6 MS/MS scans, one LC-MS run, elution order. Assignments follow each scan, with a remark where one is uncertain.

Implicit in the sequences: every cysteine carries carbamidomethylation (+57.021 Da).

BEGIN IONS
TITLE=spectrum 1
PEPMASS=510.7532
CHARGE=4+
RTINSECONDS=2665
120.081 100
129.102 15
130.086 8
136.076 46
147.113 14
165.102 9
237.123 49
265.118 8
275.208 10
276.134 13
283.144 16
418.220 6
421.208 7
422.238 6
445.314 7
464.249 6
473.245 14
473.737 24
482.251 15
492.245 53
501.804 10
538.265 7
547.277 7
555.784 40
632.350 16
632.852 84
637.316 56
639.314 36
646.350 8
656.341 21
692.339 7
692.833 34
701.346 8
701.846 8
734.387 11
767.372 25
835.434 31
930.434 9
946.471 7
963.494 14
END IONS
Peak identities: y1+ = 147.11, y2+ = 275.21, y4+ = 445.31, y6+ = 734.39, y7+ = 835.43, y7++ = 418.22, y8+ = 963.49, y8++ = 482.25, y9++ = 555.78, y10++ = 637.32, y11++ = 701.35, b3+ = 421.21, b4+ = 492.25, b5+ = 639.31, b6+ = 767.37, b7+ = 930.43, y1-H2O+ = 129.10, y1-NH3+ = 130.09, y8-NH3+ = 946.47, y8-H2O++ = 473.25, y8-NH3++ = 473.74, y11-H2O++ = 692.34, y11-NH3++ = 692.83, a4+ = 464.25, internal FQ = 276.13, immonium F = 120.08, immonium Y = 136.08, y11++ isotope = 701.85
Putative peptide: KYEAFQYFQTCEAVKK
How sure: secure, 99%
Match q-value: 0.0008 | Protein match: Mitotic chromosome and X-chromosome-associated protein mix-1 (mix-1, Q09591) | Position in protein: 234-249 | Protein's organism: Caenorhabditis elegans | Neutral mass: 2038.984 Da | Residues the ladder does not order: K1-E3, C11-E12, A13-V14

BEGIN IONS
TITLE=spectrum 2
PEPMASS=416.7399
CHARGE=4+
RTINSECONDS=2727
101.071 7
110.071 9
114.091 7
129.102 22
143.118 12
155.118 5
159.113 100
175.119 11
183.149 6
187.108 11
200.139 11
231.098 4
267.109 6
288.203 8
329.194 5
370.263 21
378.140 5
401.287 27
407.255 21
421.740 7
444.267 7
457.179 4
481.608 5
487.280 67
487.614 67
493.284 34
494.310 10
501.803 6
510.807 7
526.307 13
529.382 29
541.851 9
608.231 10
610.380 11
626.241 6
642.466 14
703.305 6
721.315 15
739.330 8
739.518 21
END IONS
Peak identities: y1+ = 175.12, y2+ = 288.20, y3+ = 401.29, y4+ = 529.38, y5+ = 642.47, y6+ = 739.52, y6++ = 370.26, y9++ = 541.85, y10++ = 610.38, y10+++ = 407.26, y12+++ = 493.28, y13+++ = 526.31, b2+ = 187.11, a2+ = 159.11, internal ET = 231.10, internal EH = 267.11, immonium H = 110.07
Putative peptide: SVEEHETLPLKIIR
How sure: secure, 99%
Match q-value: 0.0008 | Protein match: Zinc finger protein sdc-3 (sdc-3, P34706) | Position in protein: 1788-1801 | Protein's organism: Caenorhabditis elegans | Neutral mass: 1662.930 Da | Residues the ladder does not order: E6-L8

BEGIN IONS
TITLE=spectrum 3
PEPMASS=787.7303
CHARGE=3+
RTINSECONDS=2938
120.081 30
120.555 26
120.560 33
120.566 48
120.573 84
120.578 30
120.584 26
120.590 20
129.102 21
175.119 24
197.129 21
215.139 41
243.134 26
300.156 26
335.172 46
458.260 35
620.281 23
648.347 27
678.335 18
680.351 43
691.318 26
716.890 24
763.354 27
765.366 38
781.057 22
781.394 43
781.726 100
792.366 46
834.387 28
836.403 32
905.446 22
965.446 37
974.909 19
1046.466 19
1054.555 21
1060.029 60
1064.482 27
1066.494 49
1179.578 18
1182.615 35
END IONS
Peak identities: y1+ = 175.12, y5+ = 678.34, y6+ = 765.37, y7+ = 836.40, y8+ = 965.45, y9+ = 1066.49, y10+ = 1179.58, y18++ = 1060.03, b2+ = 243.13, b9+ = 1054.56, b10+ = 1182.62, b11++ = 648.35, a2+ = 215.14, precursor-H2O+++ = 781.73, internal LDA = 300.16
Putative peptide: ELDALNRELQLTEASSQKCR
How sure: probable, 90%
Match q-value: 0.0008 | Protein match: Mitotic chromosome and X-chromosome-associated protein mix-1 (mix-1, Q09591) | Position in protein: 709-728 | Protein's organism: Caenorhabditis elegans | Neutral mass: 2360.169 Da | Residues the ladder does not order: E1-L2, D3-L9, S16-C19

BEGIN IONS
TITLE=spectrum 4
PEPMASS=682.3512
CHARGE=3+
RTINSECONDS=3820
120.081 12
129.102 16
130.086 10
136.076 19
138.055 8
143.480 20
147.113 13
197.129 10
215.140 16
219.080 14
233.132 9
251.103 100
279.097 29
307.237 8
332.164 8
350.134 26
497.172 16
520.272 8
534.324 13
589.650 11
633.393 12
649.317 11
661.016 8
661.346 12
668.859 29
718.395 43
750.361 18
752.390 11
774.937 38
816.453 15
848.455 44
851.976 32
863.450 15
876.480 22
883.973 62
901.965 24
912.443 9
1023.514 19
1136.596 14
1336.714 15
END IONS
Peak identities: y1+ = 147.11, y5+ = 534.32, y6+ = 633.39, y8+ = 876.48, y9+ = 1023.51, y10+ = 1136.60, y12+ = 1336.71, y12++ = 668.86, y13++ = 718.40, y14++ = 774.94, y15++ = 848.46, y16++ = 883.97, y16+++ = 589.65, b2+ = 279.10, b3+ = 350.13, b4+ = 497.17, y1-H2O+ = 129.10, y1-NH3+ = 130.09, y15-CH4SO++ = 816.45, y16-CH4SO++ = 851.98, a2+ = 251.10, precursor-CH4SO+++ = 661.02, internal AM[Oxidation] = 219.08, internal AM[Oxidation]I = 332.16, immonium Y = 136.08, precursor-CH4SO+++ isotope = 661.35
Putative peptide: DYAM[Oxidation]IVSLLM[Oxidation]NEVTSAKK
How sure: secure, 99%
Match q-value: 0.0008 | Protein match: Chromosome condensation protein dpy-27 (dpy-27, P48996) | Position in protein: 1146-1163 | Protein's organism: Caenorhabditis elegans | Neutral mass: 2044.032 Da | Residues the ladder does not order: D1-Y2, S7-L8, N11-E12, T14-K17

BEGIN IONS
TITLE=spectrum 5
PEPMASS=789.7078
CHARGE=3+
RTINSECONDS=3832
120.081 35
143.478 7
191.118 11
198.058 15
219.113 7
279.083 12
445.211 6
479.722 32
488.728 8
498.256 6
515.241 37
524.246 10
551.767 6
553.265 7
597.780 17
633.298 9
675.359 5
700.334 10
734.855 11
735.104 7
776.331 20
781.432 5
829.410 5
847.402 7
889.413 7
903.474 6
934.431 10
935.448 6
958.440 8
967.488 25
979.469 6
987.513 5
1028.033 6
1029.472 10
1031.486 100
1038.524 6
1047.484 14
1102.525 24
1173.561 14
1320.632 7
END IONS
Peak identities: y5+ = 553.27, y6+ = 700.33, y7+ = 847.40, y8+ = 934.43, y9+ = 1031.49, y10+ = 1102.53, y10++ = 551.77, y11+ = 1173.56, y12+ = 1320.63, b2+ = 279.08, b7+ = 776.33, b8+ = 889.41, b10+ = 1047.48, y9-CH4SO+ = 967.49, y10-CH4SO+ = 1038.52, b9-H2O+ = 958.44, b10-H2O+ = 1029.47, internal AF-CO = 191.12, internal AF = 219.11, internal PLSAE = 498.26, immonium F = 120.08
Putative peptide: M[Oxidation]MPLSAEISAFAAPSFFSAM[Oxidation]TK
How sure: favoured, 80%
Alternative assignments: MM[Oxidation]PLSAEISAFAAPSFFSAM[Oxidation]TK (outside chance, 20%)
Protein match: Condensin complex subunit 1 (dpy-28, Q9U2M1) | Position in protein: 1152-1173 | Protein's organism: Caenorhabditis elegans | Neutral mass: 2366.102 Da

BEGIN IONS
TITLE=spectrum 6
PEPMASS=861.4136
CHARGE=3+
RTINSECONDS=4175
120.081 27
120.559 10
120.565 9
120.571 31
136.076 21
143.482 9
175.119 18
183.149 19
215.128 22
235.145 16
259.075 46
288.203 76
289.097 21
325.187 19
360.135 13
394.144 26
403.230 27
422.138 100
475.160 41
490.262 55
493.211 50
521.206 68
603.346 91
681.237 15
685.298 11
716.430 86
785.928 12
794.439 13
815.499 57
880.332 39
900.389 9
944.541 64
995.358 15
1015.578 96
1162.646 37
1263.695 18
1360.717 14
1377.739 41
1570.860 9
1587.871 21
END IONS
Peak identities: y1+ = 175.12, y2+ = 288.20, y3+ = 403.23, y4+ = 490.26, y5+ = 603.35, y6+ = 716.43, y7+ = 815.50, y8+ = 944.54, y9+ = 1015.58, y10+ = 1162.65, y11+ = 1263.70, y12+ = 1377.74, y14+ = 1587.87, y14++ = 794.44, b2+ = 259.08, b3+ = 422.14, b4+ = 521.21, b5+ = 681.24, b7+ = 880.33, b8+ = 995.36, y12-NH3+ = 1360.72, y14-NH3+ = 1570.86, y14-NH3++ = 785.93, a3+ = 394.14, a4+ = 493.21, internal CQ = 289.10, internal PIN = 325.19, internal CQA = 360.14, internal CQAD = 475.16, immonium F = 120.08, immonium Y = 136.08
Putative peptide: [Gln->pyro-Glu]-QM[Oxidation]YVCQADPINTFAEVLISDLR
How sure: secure, 99%
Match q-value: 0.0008 | Protein match: Condensin complex subunit capg-1 (capg-1, G5EFJ4) | Position in protein: 444-465 | Protein's organism: Caenorhabditis elegans | Neutral mass: 2581.219 Da | Residues the ladder does not order: Q1-M2, Q6-A7, P9-I10

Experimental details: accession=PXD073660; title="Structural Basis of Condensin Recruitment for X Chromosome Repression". This sample is of Caenorhabditis elegans origin. Experimental condition: treatment: BS3 cross-linking; dose: 0.5 mM BS3; extract: in-gel trypsin digest of cross-linked bands. The digestion used trypsin. Instrument for these spectra: Orbitrap Ascend.